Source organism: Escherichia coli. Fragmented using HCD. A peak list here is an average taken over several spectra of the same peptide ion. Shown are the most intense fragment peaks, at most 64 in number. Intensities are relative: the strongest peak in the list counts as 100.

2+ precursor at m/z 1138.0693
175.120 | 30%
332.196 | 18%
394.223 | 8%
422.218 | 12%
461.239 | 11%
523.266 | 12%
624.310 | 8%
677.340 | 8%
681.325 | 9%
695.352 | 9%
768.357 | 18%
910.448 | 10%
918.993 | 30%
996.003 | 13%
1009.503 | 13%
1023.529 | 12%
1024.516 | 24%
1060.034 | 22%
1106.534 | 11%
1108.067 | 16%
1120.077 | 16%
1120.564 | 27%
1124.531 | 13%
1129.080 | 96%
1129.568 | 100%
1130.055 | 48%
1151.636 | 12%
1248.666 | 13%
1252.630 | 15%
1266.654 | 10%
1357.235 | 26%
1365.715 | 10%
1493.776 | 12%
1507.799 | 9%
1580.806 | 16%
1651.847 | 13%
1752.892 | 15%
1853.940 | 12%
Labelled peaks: y4 (332.196), y5 (461.239), y7 (681.325), y8 (768.357), y10 (1009.503), y11 (1124.531), y12 (1252.630), y13 (1365.715), y15 (1493.776), y16 (1580.806), y18 (1752.892), y19 (1853.940), y20^2 (996.003), y21^2 (1024.516), b4 (422.218), b5 (523.266), b6 (624.310), b7 (695.352), b10 (910.448), b11 (1023.529), b12 (1151.636), b13 (1266.654), b15 (1507.799), b17 (1651.847), b7-H2O (677.340), a4 (394.223), p-H2O^2 (1129.080), p-NH3^2 (1129.568), p-NH3^2 isotope (1130.055)
Best candidate: NLGHTTASGAIKDQISGYEGGAK, probability 99%
Modifications: none | Elemental formula: C96H155N29O35 | Calculated mass: 2274.1240 Da | Protein: Penicillin-binding protein 1A (mrcA, P02918) | Location: 749-771 | Order not shown by the fragments: N1-L2, G9-A10, Q14-I15, G20-K23